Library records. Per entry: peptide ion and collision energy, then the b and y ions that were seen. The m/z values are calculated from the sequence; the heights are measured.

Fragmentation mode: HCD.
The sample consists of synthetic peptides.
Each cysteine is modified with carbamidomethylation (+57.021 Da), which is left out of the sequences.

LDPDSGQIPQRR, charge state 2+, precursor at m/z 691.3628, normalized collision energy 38
175.119	15	y1
229.118	2	b2
427.751	3	y7(2+)
471.267	76	y8(2+)
528.781	3	y9(2+)
556.331	6	y4
577.307	100	y10(2+)
713.310	1	b7

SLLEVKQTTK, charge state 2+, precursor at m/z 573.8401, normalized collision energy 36
147.113	19	y1
201.123	100	b2
248.160	13	y2
314.207	21	b3
349.208	17	y3
352.719	9	y6(2+)
417.240	5	y7(2+)
443.250	15	b4
473.782	53	y8(2+)
477.267	31	y4
530.324	9	y9(2+)
542.318	7	b5
605.362	57	y5
704.430	66	y6
798.472	2	b7
833.473	77	y7
946.557	75	y8

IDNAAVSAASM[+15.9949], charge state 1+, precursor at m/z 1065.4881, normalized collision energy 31
166.053	32	y1
253.085	100	y2
324.122	58	y3
343.161	28	b3
395.159	20	y4
414.198	37	b4
482.192	51	y5
485.235	70	b5
581.260	20	y6
584.304	29	b6
671.336	13	b7
742.373	16	b8
813.410	13	b9

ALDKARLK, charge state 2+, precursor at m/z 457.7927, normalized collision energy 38
147.113	96	y1
185.128	24	b2
244.171	10	y4(2+)
260.197	17	y2
300.155	6	b3
308.219	18	y5(2+)
365.732	20	y6(2+)
416.298	8	y3
422.274	13	y7(2+)
487.335	64	y4
615.430	65	y5
730.457	100	y6
843.541	11	y7

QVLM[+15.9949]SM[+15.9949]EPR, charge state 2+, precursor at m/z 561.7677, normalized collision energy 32
175.119	11	y1
228.134	30	b2
272.172	100	y2
341.218	8	b3
391.662	15	y6(2+)
401.214	13	y3
448.204	21	y7(2+)
548.250	17	y4
635.282	91	y5
782.317	53	y6
851.364	1	b7
895.401	61	y7
994.470	7	y8

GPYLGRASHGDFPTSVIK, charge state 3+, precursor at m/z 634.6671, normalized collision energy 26
147.113	39	y1
155.081	35	b2
260.197	27	y2
318.145	36	b3
322.703	4	y6(2+)
359.265	3	y3
396.237	2	y7(2+)
401.714	3	b8(2+)
431.229	9	b4
446.297	4	y4
470.243	49	b9(2+)
498.754	25	b10(2+)
547.345	5	y5
550.790	18	y10(2+)
556.268	68	b11(2+)
594.306	5	y11(2+)
629.802	57	b12(2+)
644.352	3	b6
644.398	52	y6
678.328	9	b13(2+)
707.875	5	y13(2+)
715.389	4	b7
728.852	8	b14(2+)
736.386	100	y14(2+)
772.368	29	b15(2+)
791.466	34	y7
792.928	78	y15(2+)
802.421	22	b8
821.902	48	b16(2+)
874.460	83	y16(2+)
878.444	39	b17(2+)
906.493	19	y8
939.480	6	b9
963.515	52	y9
1100.573	3	y10
1111.528	6	b11
1258.596	5	b12

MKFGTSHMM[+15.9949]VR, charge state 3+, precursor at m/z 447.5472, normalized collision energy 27
175.119	4	y1
260.143	9	b2
283.144	1	b5(2+)
345.165	6	y5(2+)
388.681	6	y6(2+)
395.189	2	b7(2+)
407.211	6	b3
421.223	4	y3
439.205	7	y7(2+)
467.715	23	y8(2+)
541.250	100	y9(2+)
552.263	11	y4
605.297	29	y10(2+)
689.322	5	y5
776.354	3	y6
934.423	2	y8

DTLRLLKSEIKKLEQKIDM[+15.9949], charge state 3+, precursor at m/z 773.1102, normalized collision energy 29
166.053	25	y1
281.080	50	y2
649.396	100	b11(2+)
713.443	75	b12(2+)
769.985	50	b13(2+)
834.506	50	b14(2+)
892.444	50	y7
962.583	25	b16(2+)
1019.125	50	b17(2+)
1020.539	25	y8

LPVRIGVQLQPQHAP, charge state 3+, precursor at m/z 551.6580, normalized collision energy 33
116.071	35	y1
187.108	15	y2
211.144	15	b2
233.660	1	b4(2+)
275.143	24	y5(2+)
310.213	32	b3
318.713	4	b6(2+)
324.167	36	y3
368.247	6	b7(2+)
432.277	71	b8(2+)
452.225	5	y4
466.314	12	b4
488.819	11	b9(2+)
549.278	100	y5
552.848	7	b10(2+)
579.398	3	b5
601.374	2	b11(2+)
636.419	11	b6
665.404	3	b12(2+)
672.381	5	y12(2+)
721.915	11	y13(2+)
733.933	3	b13(2+)
735.488	43	b7
769.452	4	b14(2+)
770.441	34	y14(2+)
790.421	10	y7
863.546	66	b8
976.630	24	b9
1104.689	11	b10

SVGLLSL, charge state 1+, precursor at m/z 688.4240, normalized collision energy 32
187.108	19	b2
219.134	17	y2
244.129	100	b3
332.218	21	y3
357.213	69	b4
470.297	21	b5

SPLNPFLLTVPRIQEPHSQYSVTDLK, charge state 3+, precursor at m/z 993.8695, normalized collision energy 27
147.113	6	y1
185.092	13	b2
260.197	10	y2
298.176	13	b3
412.219	42	b4
413.221	6	y7(2+)
476.271	6	y4
509.272	3	b5
637.822	8	y11(2+)
656.340	5	b6
662.372	3	y6
769.424	6	b7
825.435	3	y7
882.508	3	b8
949.492	15	y16(2+)
999.026	3	y17(2+)
1040.526	5	y9
1049.550	27	y18(2+)
1106.092	26	y19(2+)
1159.618	3	b20(2+)
1162.634	15	y20(2+)
1236.168	6	y21(2+)
1274.638	6	y11
1284.695	100	y22(2+)
1341.716	13	y23(2+)
1360.706	3	b24(2+)
1398.258	6	y24(2+)
1705.964	2	b15

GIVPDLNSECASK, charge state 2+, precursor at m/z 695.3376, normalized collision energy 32
147.113	4	y1
171.113	34	b2
234.145	5	y2
270.181	10	b3
305.182	3	y3
465.213	11	y4
560.751	100	y10(2+)
594.255	5	y5
610.285	10	y11(2+)
681.287	15	y6
795.330	22	y7
908.414	29	y8
1023.441	24	y9
1120.494	97	y10
1219.562	3	y11

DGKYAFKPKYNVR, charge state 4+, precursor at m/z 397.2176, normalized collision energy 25
173.056	2	b2
175.119	5	y1
259.485	3	y6(3+)
274.187	8	y2
276.150	2	y4(2+)
301.151	3	b3
302.184	1	y7(3+)
340.198	5	y5(2+)
351.206	5	y8(3+)
374.885	3	y9(3+)
388.230	14	y3
388.724	100	y6(2+)
400.213	2	b10(3+)
429.240	16	y10(3+)
452.772	17	y7(2+)
464.214	5	b4
471.938	14	y11(3+)
490.945	32	y12(3+)
518.285	4	b9(2+)
526.306	10	y8(2+)
535.251	11	b5
551.294	16	y4
561.825	9	y9(2+)
599.816	1	b10(2+)
643.356	14	y10(2+)
679.389	5	y5
682.320	8	b6
776.441	7	y6

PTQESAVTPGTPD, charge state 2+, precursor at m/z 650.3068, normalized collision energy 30
134.045	2	y1
231.098	100	y2
327.166	3	b3
332.145	2	y3
456.209	7	b4
486.219	13	y5
587.267	3	y6
713.346	4	b7
814.394	9	b8
968.468	3	b10
1069.516	10	b11